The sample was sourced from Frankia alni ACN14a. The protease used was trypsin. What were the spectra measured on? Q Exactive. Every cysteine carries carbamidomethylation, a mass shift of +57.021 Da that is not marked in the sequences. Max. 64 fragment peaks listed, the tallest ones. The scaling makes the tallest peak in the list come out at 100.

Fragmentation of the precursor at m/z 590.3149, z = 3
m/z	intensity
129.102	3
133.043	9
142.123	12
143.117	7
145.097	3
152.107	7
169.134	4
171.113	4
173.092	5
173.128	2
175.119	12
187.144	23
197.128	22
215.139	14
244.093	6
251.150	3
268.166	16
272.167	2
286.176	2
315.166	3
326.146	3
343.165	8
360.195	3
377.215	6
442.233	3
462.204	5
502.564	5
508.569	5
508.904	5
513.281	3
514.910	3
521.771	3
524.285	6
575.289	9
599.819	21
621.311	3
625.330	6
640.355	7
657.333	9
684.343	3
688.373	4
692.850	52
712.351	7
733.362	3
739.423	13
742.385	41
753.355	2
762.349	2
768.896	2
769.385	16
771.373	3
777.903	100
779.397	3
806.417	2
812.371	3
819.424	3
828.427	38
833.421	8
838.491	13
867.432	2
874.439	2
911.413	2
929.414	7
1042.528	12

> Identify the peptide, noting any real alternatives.
LTAVADRPAGELSQGQR, almost certain

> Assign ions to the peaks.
[(143.12, "int(AV-CO)"), (145.10, "int(TA-CO)"), (171.11, "int(AV)"), (173.09, "int(TA)"), (175.12, "y1"), (187.14, "a2"), (197.13, "b2-H2O"), (215.14, "b2"), (268.17, "b3-H2O"), (286.18, "b3"), (360.20, "y3"), (521.77, "y10(2+)"), (575.29, "y5"), (599.82, "y11(2+)"), (657.33, "y12(2+)"), (684.34, "y13-NH3(2+)"), (688.37, "y6"), (692.85, "y13(2+)"), (742.39, "y14(2+)"), (768.90, "y15-H2O(2+)"), (769.39, "y15-NH3(2+)"), (777.90, "y15(2+)"), (819.42, "y16-H2O(2+)"), (828.43, "y16(2+)"), (874.44, "y8"), (1042.53, "y10")]

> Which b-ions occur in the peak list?
b2 and b3.

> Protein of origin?
ABC transporter ATP-binding protein (FRAAL3529, Q0RJY8), residues 812 to 828.

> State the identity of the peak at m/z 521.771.
m/z 521.771 represents y10(2+), namely the last 10 residues (PAGELSQGQR), charge 2+.

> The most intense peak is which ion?
The peak at m/z 777.903 is the ion y15(2+), which here means the last 15 residues (AVADRPAGELSQGQR), charge 2+.